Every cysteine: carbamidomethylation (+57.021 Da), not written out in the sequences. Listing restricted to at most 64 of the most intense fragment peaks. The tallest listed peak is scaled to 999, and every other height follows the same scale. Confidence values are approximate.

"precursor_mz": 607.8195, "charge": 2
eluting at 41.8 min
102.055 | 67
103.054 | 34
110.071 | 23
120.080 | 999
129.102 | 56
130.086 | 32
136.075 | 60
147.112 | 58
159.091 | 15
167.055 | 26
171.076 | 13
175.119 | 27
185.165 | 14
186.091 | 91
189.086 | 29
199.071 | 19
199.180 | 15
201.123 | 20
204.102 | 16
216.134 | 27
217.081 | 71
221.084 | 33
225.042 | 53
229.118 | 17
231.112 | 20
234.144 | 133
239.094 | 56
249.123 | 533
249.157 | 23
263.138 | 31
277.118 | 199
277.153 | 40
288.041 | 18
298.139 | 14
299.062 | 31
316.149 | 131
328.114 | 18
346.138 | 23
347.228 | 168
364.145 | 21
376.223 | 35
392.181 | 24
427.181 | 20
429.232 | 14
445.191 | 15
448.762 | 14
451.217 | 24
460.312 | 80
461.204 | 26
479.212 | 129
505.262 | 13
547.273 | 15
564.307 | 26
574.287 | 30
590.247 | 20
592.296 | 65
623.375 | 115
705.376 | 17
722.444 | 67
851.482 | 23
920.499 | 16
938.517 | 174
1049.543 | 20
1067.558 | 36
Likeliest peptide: no peptide assigned
Measured neutral mass: 1213.624 Da

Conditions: Proteins were subjected to digestion with trypsin. Instrument of acquisition: Q Exactive HF-X.